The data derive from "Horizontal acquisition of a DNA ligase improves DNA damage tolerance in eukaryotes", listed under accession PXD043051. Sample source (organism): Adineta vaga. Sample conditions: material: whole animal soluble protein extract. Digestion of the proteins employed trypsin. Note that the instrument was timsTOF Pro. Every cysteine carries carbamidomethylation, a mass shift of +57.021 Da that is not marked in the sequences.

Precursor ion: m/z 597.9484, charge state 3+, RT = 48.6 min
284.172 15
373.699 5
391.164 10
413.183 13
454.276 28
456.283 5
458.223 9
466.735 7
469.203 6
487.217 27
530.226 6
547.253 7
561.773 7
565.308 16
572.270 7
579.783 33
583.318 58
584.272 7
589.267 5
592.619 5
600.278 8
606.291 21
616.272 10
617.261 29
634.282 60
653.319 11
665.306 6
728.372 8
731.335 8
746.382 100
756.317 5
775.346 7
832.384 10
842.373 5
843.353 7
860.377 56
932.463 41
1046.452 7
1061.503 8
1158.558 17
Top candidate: DKNEFPEWYEGLHK (very high)
Chemical formula: C83H114N20O25
Calculated mass: 1790.8264 Da
Share of listed intensity explained: 89%
Backbone bonds with an ion: 8 of 13
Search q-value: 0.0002
Measured neutral mass: 1790.823 Da
Fragment assignments: {"284.17": "y2", "373.70": "y6^2", "391.16": "internal NEF", "413.18": "internal PEW", "454.28": "y4", "458.22": "y7-NH3^2", "466.74": "y7^2", "469.20": "b4-H2O", "487.22": "b4", "565.31": "y5-H2O", "579.78": "y9^2", "583.32": "y5", "606.29": "a5", "616.27": "b5-H2O", "617.26": "b5-NH3", "634.28": "b5", "653.32": "y10^2", "728.37": "y6-H2O", "731.34": "b6", "746.38": "y6", "832.38": "a7", "842.37": "b7-H2O", "843.35": "b7-NH3", "860.38": "b7", "932.46": "y7", "1046.45": "b8", "1061.50": "y8", "1158.56": "y9"}